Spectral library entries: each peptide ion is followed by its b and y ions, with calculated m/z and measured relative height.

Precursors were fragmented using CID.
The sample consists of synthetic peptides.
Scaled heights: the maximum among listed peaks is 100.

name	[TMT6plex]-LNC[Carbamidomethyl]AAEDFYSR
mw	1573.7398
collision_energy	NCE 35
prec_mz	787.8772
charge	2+
343.254|10 "b1";
344.158|1 "y5++";
408.680|3 "y6++";
425.214|2 "y3";
457.297|6 "b2";
572.283|100 "y4";
617.328|6 "b3";
687.310|16 "y5";
688.365|14 "b4";
759.402|11 "b5";
816.352|4 "y6";
887.389|7 "y7";
888.445|20 "b6";
958.427|7 "y8";
1003.472|91 "b7";
1118.457|7 "y9";
1150.540|12 "b8";
1232.500|25 "y10";
1313.603|7 "b9";
1400.635|5 "b10"
//

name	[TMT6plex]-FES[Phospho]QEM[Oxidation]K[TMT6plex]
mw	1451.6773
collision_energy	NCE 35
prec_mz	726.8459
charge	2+
376.276|83 "y1";
377.239|49 "b1";
390.710|3 "y4++";
474.209|13 "y5++";
506.281|100 "b2";
523.311|54 "y2";
538.730|20 "y6++";
652.354|53 "y3";
673.280|30 "b3";
780.412|97 "y4";
801.338|6 "b4";
930.381|53 "b5";
947.411|45 "y5";
1076.453|19 "y6";
1077.416|35 "b6"
//

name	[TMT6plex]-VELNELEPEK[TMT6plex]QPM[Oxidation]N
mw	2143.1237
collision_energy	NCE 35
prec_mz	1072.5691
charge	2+
377.149|3 "y3";
458.281|12 "b2";
544.784|3 "y7++";
571.365|6 "b3";
685.408|9 "b4";
787.390|3 "y11++";
814.451|24 "b5";
820.469|21 "b10++";
843.932|15 "y12++";
862.465|9 "y5";
884.498|100 "b11++";
908.453|9 "y13++";
927.535|32 "b6";
933.025|6 "b12++";
1006.542|47 "b13++";
1056.578|88 "b7";
1088.561|21 "y7";
1153.630|9 "b8";
1217.603|12 "y8";
1282.673|12 "b9";
1330.687|6 "y9";
1639.931|6 "b10";
1686.857|3 "y12";
1767.989|12 "b11"
//

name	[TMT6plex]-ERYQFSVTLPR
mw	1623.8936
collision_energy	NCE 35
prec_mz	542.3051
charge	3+
175.119|9 "y1";
258.161|14 "b2++";
272.172|8 "y2";
293.190|1 "y5++";
339.692|4 "b3++";
359.213|5 "b1";
385.256|9 "y3";
403.722|8 "b4++";
474.269|2 "y8++";
477.256|8 "b5++";
486.303|54 "y4";
515.314|3 "b2";
520.772|22 "b6++";
570.306|25 "b7++";
585.372|27 "y5";
620.830|100 "b8++";
633.851|13 "y10++";
672.404|51 "y6";
677.372|69 "b9++";
678.377|12 "b3";
725.898|15 "b10++";
806.436|1 "b4";
819.472|23 "y7";
947.531|3 "y8";
1040.536|2 "b6";
1110.594|4 "y9";
1139.605|2 "b7";
1240.652|4 "b8";
1353.736|1 "b9"
//

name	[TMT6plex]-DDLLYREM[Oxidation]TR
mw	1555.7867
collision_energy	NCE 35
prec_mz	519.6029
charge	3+
460.224|100 "b2";
492.750|9 "y7++";
503.282|9 "b6++";
549.292|91 "y8++";
567.803|18 "b7++";
573.308|18 "b3";
606.806|9 "y9++";
686.392|18 "b4";
691.845|9 "b9++"
//

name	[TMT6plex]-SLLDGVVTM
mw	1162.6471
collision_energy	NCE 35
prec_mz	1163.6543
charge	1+
430.286|8 "b2";
543.370|13 "b3";
658.397|100 "b4";
715.419|36 "b5";
814.487|86 "b6";
913.556|84 "b7";
1014.603|34 "b8"
//

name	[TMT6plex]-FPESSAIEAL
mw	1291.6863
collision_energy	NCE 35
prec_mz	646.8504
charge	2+
332.182|25 "y3";
377.239|50 "b1";
445.266|12 "y4";
516.303|75 "y5";
603.334|50 "y6";
777.398|12 "b5";
848.435|50 "b6";
916.462|25 "y9";
961.519|100 "b7";
1090.562|50 "b8"
//

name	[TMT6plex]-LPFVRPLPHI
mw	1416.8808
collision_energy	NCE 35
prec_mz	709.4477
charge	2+
269.161|2 "y2";
343.254|46 "b1";
366.214|7 "y3";
366.729|2 "y6++";
416.264|1 "y7++";
440.307|3 "b2";
479.298|3 "y4";
489.798|2 "y8++";
526.845|4 "b7++";
538.324|6 "y9++";
575.371|3 "b8++";
576.350|6 "y5";
587.375|10 "b3";
643.900|62 "b9++";
686.444|10 "b4";
732.452|3 "y6";
831.520|2 "y7";
842.545|5 "b5";
978.588|1 "y8";
1052.682|5 "b7";
1075.641|100 "y9"
//

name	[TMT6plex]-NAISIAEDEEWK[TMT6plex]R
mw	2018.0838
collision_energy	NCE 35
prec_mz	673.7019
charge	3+
344.213|6 "b1";
359.732|16 "y3++";
415.250|11 "b2";
424.253|22 "y4++";
488.774|100 "y5++";
528.334|12 "b3";
546.288|32 "y6++";
610.809|3 "y7++";
615.366|8 "b4";
646.328|3 "y8++";
702.870|4 "y9++";
718.456|2 "y3";
728.450|9 "b5";
746.386|11 "y10++";
799.488|7 "b6";
802.928|9 "y11++";
838.446|9 "y12++";
847.499|1 "y4";
922.993|18 "b12++";
928.530|13 "b7";
976.541|3 "y5";
1043.557|31 "b8";
1091.568|1 "y6";
1172.600|5 "b9";
1220.611|1 "y7";
1291.648|2 "y8";
1301.642|3 "b10"
//

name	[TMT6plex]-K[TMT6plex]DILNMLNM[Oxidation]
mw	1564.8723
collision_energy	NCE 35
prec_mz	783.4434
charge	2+
393.180|1 "y3";
521.837|2 "b5++";
587.428|7 "b1";
643.899|15 "b7++";
700.920|19 "b8++";
702.455|11 "b2";
751.348|100 "y6";
864.432|2 "y7";
928.623|2 "b4";
1042.666|2 "b5";
1173.707|2 "b6";
1286.791|3 "b7"
//

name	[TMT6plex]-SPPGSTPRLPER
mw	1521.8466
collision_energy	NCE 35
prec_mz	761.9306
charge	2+
317.202|28 "b1";
384.230|4 "y6++";
401.214|7 "y3";
414.255|1 "b2";
505.285|5 "b8++";
506.780|1 "y9++";
514.298|9 "y4";
555.307|4 "y10++";
561.827|3 "b9++";
568.329|2 "b4";
603.833|75 "y11++";
610.353|2 "b10++";
655.361|4 "b5";
674.875|100 "b11++";
767.452|2 "y6";
868.500|2 "y7";
955.532|1 "y8";
1009.563|7 "b8";
1012.553|1 "y9";
1109.606|4 "y10";
1122.647|6 "b9";
1206.659|16 "y11";
1348.742|38 "b11"
//

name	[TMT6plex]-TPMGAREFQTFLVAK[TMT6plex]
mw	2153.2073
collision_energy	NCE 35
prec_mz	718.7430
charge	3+
273.694|1 "y3++";
330.236|1 "y4++";
331.218|11 "b1";
376.276|28 "y1";
403.771|1 "y5++";
422.239|1 "b6++";
447.313|21 "y2";
486.760|2 "b7++";
518.324|1 "y7++";
546.381|18 "y3";
559.311|3 "b3";
560.295|6 "b8++";
616.333|2 "b4";
624.324|5 "b9++";
656.379|4 "y9++";
659.465|17 "y4";
674.848|10 "b10++";
687.370|13 "b5";
734.430|4 "y10++";
748.382|19 "b11++";
769.948|3 "y11++";
798.459|4 "y12++";
804.924|16 "b12++";
806.534|10 "y5";
843.471|3 "b6";
854.458|24 "b13++";
863.979|4 "y13++";
889.977|10 "b14++";
907.581|7 "y6";
912.506|100 "y14++";
972.513|1 "b7";
1035.640|2 "y7";
1119.582|1 "b8";
1182.708|2 "y8";
1311.751|1 "y9"
//

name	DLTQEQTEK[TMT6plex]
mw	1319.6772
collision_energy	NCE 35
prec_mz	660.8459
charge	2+
229.118|4 "b2";
330.166|4 "b3";
367.716|2 "y4++";
376.276|73 "y1";
458.225|8 "b4";
496.267|17 "y6++";
505.318|46 "y2";
546.790|100 "y7++";
587.267|27 "b5";
603.332|17 "y8++";
606.366|62 "y3";
715.326|23 "b6";
734.425|48 "y4";
816.373|29 "b7";
863.467|44 "y5";
945.416|21 "b8";
991.526|4 "y6"
//

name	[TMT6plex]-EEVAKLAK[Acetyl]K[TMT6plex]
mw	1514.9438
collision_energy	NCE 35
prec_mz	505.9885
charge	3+
273.694|12 "y2++";
309.213|14 "y3++";
359.213|2 "b1";
365.755|16 "y4++";
376.276|59 "y1";
393.732|11 "b5++";
429.802|13 "y5++";
450.274|23 "b6++";
465.321|1 "y6++";
485.792|71 "b7++";
488.255|7 "b2";
514.855|3 "y7++";
546.381|100 "y2";
570.845|23 "b8++";
617.418|43 "y3";
730.502|15 "y4";
786.456|4 "b5";
899.540|3 "b6";
970.577|5 "b7"
//